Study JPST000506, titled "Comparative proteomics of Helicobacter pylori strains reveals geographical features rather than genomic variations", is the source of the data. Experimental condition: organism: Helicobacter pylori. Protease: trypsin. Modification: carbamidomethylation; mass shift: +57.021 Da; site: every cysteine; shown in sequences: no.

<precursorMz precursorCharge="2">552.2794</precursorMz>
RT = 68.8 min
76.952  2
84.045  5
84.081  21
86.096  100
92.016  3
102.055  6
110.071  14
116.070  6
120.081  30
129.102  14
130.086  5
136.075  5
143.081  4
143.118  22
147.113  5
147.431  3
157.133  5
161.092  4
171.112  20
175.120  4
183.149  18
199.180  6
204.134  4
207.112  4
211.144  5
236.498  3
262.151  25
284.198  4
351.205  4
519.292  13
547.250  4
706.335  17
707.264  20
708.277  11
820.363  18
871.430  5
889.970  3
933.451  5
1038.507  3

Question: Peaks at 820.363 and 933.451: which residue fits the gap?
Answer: The separation is 113.088, consistent with leucine or isoleucine (L/I) at residue mass 113.084.

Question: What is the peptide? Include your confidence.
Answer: VAILCENER
How sure: firm, 99%

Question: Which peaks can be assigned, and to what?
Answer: 175.120 (y(1)); 547.250 (y(4)); 820.363 (y(6)); 933.451 (y(7)); 171.112 (b(2)); 284.198 (b(3)); 143.118 (a(2)); 84.045 (imm. E-H2O); 86.096 (imm. L/I); 102.055 (imm. E)